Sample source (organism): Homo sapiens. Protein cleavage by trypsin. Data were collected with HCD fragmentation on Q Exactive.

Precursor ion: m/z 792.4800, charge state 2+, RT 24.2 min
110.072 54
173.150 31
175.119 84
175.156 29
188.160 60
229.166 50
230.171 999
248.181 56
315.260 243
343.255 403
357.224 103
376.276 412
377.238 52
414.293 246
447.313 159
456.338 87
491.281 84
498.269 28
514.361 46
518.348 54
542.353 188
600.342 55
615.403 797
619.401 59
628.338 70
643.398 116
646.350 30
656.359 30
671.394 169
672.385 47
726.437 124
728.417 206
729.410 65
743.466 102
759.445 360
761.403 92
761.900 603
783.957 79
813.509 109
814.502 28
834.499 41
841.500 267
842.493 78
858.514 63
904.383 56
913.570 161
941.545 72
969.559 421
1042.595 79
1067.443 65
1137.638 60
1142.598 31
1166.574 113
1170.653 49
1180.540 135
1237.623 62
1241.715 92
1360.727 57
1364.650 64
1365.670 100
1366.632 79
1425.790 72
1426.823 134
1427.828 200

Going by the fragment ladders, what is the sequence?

Converting the precursor at m/z 792.4800 (2+) to neutral mass gives 1582.945 Da.

y series, read from the C-terminus, beginning at water plus a proton (19.018):
y1 376.276: +357.258 = K(+229.16)
y2 447.313: +71.037 = A
y3 518.348: +71.035 = A
y4 615.403: +97.055 = P
y5 743.466: +128.063 = Q
y7 913.570: +170.104 = maybe A + V, or G + L/I; order not shown
y 1241.715: +328.145 = unidentified residues
Gap from the last y ion to MH+: 342.24 = L/I with the terminal +229.16

In the b series, reading runs from the N-terminus and begins at a proton (1.007):
b1 343.255: +342.248 = L/I with the terminal +229.16
b2 414.293: +71.038 = A
b3 542.353: +128.060 = Q
b4 671.394: +129.041 = E
b5 728.417: +57.023 = G
b6 841.500: +113.083 = L/I
b7 969.559: +128.059 = Q
b9 1137.638: +168.079 = maybe A + P; order not shown
MH+ - H2O - last b ion: 428.30 = maybe A + K(+229.16); order not shown

[+229.1629]-LAQEGLQPAAK[+229.1629] matches; calculated mass 1582.945 Da. Caveat: nothing in these steps tells L from I.

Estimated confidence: firm
Ion assignments: tag ion (230.171) | y4 (615.403) | b7 (969.559) | y1 (376.276) | b1 (343.255) | b6 (841.500) | b2 (414.293) | a1 (315.260) | b5 (728.417) | b3 (542.353) | b4 (671.394) | y7 (913.570) | y2 (447.313) | y5-NH3 (726.437) | a4 (643.398) | a6 (813.509) | y5 (743.466) | y10 (1241.715) | b9 (1137.638) | y3 (518.348) | a3 (514.361)